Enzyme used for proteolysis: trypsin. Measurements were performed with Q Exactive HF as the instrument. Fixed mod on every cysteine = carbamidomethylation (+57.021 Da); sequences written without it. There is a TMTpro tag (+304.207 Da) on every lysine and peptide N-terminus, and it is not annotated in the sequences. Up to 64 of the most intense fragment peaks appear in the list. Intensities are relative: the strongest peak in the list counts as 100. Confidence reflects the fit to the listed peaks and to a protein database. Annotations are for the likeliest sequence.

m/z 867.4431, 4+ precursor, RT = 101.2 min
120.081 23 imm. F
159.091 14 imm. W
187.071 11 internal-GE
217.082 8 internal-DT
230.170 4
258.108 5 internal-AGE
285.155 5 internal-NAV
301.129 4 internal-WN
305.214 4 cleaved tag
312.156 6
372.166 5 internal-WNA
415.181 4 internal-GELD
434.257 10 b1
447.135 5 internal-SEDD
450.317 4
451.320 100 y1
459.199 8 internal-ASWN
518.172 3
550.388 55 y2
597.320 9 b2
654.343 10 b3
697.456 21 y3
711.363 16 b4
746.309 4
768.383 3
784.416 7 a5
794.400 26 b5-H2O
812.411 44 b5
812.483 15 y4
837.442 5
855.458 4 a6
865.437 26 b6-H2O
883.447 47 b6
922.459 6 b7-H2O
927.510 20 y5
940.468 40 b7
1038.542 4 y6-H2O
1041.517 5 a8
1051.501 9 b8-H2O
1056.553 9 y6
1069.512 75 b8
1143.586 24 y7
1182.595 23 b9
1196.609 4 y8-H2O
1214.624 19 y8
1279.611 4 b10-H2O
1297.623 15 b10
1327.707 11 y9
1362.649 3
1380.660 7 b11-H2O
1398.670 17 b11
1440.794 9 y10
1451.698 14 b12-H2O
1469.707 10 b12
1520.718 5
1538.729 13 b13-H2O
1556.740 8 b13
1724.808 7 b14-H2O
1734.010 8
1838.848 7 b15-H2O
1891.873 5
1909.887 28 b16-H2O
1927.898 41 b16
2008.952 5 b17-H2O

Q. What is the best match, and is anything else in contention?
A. EYGGTAGELDTASWNAVLLASEDDFVK
How sure: firm, 99%

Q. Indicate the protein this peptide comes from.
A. Similar to 3110080A02Rik protein (Predicted) (Ttpal, A6JX39), residues 274 to 300.

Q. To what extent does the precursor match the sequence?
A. m/z calculated: 867.4432. Resulting error: -0.1 ppm.

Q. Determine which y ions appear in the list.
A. y1, y2, y3, y4, y5, y6, y7, y8, y9 and y10.

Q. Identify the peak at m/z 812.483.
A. The signal at m/z 812.483 is annotated y4: the last 4 residues (DFVK), charge 1+.